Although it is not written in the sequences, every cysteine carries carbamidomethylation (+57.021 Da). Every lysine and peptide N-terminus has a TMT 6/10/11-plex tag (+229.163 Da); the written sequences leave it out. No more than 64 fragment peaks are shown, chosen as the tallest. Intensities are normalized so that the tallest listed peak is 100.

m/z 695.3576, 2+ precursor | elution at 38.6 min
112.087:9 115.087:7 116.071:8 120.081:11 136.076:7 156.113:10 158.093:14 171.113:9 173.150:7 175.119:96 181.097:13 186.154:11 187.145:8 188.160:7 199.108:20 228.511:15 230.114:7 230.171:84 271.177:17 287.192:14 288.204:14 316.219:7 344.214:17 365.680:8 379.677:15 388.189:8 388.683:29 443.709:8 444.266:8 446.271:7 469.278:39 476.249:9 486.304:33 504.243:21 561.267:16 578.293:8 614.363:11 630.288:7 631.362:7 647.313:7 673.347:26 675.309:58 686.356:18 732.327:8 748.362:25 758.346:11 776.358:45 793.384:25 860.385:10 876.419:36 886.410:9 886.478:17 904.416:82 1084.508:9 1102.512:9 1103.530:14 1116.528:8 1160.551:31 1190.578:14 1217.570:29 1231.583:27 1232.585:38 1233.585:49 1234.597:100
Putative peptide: GGCGNTQPTIR (confidence 0.99)
Theoretical neutral mass: 1388.7033 Da | Bond coverage: 9 of 10 | Protein: DNA-directed RNA polymerase II subunit RPB1 (RPO21, P04050) | Position in protein: 165-175 | Organism: Saccharomyces cerevisiae | Stretches of unproven order: P8-T9
Peak assignments: 112.087 -> imm. R-NH3; 158.093 -> y1-NH3; 171.113 -> int(PT-CO); 175.119 -> y1; 181.097 -> int(PT-H2O); 199.108 -> int(PT); 230.114 -> int(TQ); 230.171 -> whole tag; 271.177 -> y2-NH3; 287.192 -> b1; 288.204 -> y2; 316.219 -> a2; 344.214 -> b2; 469.278 -> y4-NH3; 476.249 -> a3; 486.304 -> y4; 504.243 -> b3; 561.267 -> b4; 614.363 -> y5; 647.313 -> a5; 675.309 -> b5; 686.356 -> parent-H2O++; 748.362 -> a6; 758.346 -> b6-H2O; 776.358 -> b6; 876.419 -> a7; 886.410 -> b7-H2O; 886.478 -> y8; 904.416 -> b7; 1084.508 -> b9-H2O; 1102.512 -> b9; 1103.530 -> y10

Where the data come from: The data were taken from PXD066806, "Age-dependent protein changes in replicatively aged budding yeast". The sample was prepared from Saccharomyces cerevisiae. Recorded for this sample: strain: BY4743 (diploid); material: isolated nuclei. Digested with trypsin. Recorded on Q Exactive.